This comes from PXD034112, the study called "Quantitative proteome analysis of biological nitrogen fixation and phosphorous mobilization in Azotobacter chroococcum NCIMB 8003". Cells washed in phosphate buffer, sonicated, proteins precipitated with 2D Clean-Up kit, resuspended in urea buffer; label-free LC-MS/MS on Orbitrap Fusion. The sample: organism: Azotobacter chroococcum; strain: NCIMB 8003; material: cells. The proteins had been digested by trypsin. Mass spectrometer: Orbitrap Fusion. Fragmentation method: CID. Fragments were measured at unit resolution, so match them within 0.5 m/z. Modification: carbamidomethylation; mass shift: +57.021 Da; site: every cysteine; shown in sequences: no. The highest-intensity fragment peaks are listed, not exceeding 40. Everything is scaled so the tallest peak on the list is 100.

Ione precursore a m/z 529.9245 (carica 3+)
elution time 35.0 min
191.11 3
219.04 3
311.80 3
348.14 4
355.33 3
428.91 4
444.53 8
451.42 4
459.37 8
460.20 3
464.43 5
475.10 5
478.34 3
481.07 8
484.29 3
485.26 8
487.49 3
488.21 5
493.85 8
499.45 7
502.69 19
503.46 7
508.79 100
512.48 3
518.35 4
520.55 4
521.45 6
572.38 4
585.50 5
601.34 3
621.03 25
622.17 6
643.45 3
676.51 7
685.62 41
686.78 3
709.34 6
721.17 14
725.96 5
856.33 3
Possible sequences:
  M[+15.9949]AEANKAFSHYRF - 99%
Mods: oxidation on M1
Elemental formula: C71H102N20O20S
Backbone bonds with an ion: 8 of 12
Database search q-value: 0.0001
Neutral mass: 1586.752 Da
Order taken from the database: N5-K6, S9-H10, Y11-F13
Assignments: 485.26 [y3] | 709.34 [y5] | 856.33 [y6] | 428.91 [y6^2] | 464.43 [y7^2] | 585.50 [y9^2] | 621.03 [y10^2] | 685.62 [y11^2] | 721.17 [y12^2] | 481.07 [y12^3] | 219.04 [b2] | 348.14 [b3] | 191.11 [a2]